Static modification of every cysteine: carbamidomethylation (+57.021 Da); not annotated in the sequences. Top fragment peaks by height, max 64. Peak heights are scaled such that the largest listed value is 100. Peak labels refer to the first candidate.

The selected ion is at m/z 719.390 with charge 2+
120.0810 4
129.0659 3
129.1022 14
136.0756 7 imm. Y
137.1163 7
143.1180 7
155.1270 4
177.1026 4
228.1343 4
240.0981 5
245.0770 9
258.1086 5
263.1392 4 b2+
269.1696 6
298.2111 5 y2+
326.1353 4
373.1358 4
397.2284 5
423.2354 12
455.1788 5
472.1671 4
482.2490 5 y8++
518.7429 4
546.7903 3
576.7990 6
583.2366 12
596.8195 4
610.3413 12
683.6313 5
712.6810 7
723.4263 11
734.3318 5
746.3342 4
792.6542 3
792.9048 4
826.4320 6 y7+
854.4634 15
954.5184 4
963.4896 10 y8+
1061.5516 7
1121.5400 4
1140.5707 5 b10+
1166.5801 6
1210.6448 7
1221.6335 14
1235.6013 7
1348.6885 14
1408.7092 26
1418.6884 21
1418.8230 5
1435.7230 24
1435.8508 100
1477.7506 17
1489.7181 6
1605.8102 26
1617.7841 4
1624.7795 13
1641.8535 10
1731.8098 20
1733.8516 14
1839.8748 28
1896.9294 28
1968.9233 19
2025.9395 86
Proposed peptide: VYIVHGVQEDLR[+10.0083] 45%

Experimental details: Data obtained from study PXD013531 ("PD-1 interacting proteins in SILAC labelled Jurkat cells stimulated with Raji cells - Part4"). Sample species: Homo sapiens. Recorded for this sample: strain: Jurkat T cells with heavy-labelled Raji B cells; material: PD-1-OST affinity-purified complexes from cell lysate; extract: Strep-Tactin affinity purification. The sample was digested using trypsin. MS instrument: Orbitrap Fusion Lumos. The software merged each recognised isotope cluster into one peak at charge 1.